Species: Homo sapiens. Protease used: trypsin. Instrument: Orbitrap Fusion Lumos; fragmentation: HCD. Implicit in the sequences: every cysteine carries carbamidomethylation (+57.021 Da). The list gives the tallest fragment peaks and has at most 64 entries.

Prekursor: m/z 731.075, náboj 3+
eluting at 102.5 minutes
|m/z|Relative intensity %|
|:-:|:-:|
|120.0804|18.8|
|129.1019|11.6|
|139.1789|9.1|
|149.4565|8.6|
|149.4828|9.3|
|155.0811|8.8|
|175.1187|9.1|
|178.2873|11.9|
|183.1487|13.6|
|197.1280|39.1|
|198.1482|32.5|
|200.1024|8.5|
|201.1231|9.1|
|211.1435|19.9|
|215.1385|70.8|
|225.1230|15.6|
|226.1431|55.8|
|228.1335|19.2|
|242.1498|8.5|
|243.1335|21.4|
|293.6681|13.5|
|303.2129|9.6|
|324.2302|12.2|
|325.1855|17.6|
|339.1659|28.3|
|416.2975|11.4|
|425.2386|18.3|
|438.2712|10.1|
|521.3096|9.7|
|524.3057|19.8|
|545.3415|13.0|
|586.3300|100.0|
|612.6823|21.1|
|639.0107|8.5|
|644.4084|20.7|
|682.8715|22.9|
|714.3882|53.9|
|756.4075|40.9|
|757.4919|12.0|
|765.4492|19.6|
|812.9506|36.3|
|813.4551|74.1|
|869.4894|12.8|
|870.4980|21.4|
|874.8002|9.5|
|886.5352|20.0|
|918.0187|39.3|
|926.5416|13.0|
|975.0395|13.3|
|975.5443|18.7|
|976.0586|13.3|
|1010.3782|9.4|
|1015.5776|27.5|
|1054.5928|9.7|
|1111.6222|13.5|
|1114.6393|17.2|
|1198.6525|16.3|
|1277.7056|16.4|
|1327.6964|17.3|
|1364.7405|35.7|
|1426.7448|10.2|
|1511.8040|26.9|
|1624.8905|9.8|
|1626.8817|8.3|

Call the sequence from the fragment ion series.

Precursor m/z 731.075 at 3+ works out to 2190.203 Da neutral mass.

Start at 19.018 (water plus a proton) and follow the y series from the C-terminus:
y2 303.2129: +284.1951 = a gap that fits K + R (order open)
y3 416.2975: +113.0846 = L/I
y4 545.3415: +129.0440 = E
y5 644.4084: +99.0669 = V
y6 757.4919: +113.0835 = L/I
y7 886.5352: +129.0433 = E
y8 1015.5776: +129.0424 = E
y9 1114.6393: +99.0617 = V
y10 1277.7056: +163.0663 = Y
y11 1364.7405: +87.0349 = S
y12 1511.8040: +147.0635 = F
y13 1624.8905: +113.0865 = L/I
The whole peptide (MH+) lies 566.32 above the last y ion, matching residues not identified by this step

From these steps alone: [566.32]LFSYVEELVEL[284.1951]. Mass does not tell L from I, so L stands for either.

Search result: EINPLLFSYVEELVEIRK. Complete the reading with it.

- EINPL: calculated 566.306, observed 566.32
- RK: calculated 284.196, observed 284.1951
The peptide's calculated mass is 2190.194 Da.

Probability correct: 99%
Interpreted peaks:
y2	303.2129
y3	416.2975
y4	545.3415
y5	644.4084
y6	757.4919
y7	886.5352
y8	1015.5776
y9	1114.6393
y10	1277.7056
y11	1364.7405
y11(2+)	682.8715
y12	1511.8040
y12(2+)	756.4075
y13	1624.8905
y13(2+)	812.9506
y14(2+)	869.4894
y15(2+)	918.0187
y16(2+)	975.0395
b2	243.1335
y1-18	129.1019
b2-18	225.1230
b3-18	339.1659
a2	215.1385
internal PLL	324.2302
internal INP	325.1855
internal INPL	438.2712
immonium F	120.0804
y16(2+) iso1	975.5443